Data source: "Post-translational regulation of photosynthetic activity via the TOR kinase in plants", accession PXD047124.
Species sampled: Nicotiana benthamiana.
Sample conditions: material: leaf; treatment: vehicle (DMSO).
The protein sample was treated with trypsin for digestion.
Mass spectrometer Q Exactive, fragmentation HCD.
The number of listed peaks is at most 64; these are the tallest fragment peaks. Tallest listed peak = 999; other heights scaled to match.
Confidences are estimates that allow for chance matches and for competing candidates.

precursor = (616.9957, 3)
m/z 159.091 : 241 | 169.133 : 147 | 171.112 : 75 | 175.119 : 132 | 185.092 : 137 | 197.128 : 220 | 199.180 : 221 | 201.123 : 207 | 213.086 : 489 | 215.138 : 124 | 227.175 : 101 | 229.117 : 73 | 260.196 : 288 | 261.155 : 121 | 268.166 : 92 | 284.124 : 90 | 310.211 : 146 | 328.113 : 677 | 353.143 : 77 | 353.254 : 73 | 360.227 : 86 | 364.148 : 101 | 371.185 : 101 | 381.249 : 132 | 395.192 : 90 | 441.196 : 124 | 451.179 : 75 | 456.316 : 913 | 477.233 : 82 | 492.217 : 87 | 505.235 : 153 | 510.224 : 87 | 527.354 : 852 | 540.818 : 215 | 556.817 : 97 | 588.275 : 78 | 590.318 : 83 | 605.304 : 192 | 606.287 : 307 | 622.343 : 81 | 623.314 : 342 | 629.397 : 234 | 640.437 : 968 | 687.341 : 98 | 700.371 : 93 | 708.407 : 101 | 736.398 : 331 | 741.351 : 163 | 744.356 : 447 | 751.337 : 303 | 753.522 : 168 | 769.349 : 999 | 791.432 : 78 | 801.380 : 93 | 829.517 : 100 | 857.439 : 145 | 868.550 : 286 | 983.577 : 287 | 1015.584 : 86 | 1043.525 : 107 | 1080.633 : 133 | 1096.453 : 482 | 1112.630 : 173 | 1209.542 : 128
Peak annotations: {"y2": 260.196, "y4": 456.316, "y5": 527.354, "y6": 640.437, "y7": 753.522, "y8": 868.550, "y9": 983.577, "y10": 1080.633, "y10^2": 540.818, "y11^2": 622.343, "b5": 505.235, "b6": 606.287, "b7": 769.349, "b10": 1096.453, "b11": 1209.542, "b6-H2O": 588.275, "b7-H2O": 751.337, "a7": 741.351, "internal PV-CO": 169.133, "internal PD-CO": 185.092, "internal PV": 197.128, "internal LL-CO": 199.180, "internal DL-CO": 201.123, "internal PD": 213.086, "internal LL": 227.175, "internal DL": 229.117, "internal APV": 268.166, "internal PVL": 310.211, "internal PDD": 328.113, "internal LAPV": 381.249, "internal PDDL": 441.196}
Candidates:
* GGFKDTYPDDLLAPVLK [confident]
Theoretical neutral mass: 1847.9669 Da; Matched intensity: 68%; Backbone bonds with an ion: 10 of 16; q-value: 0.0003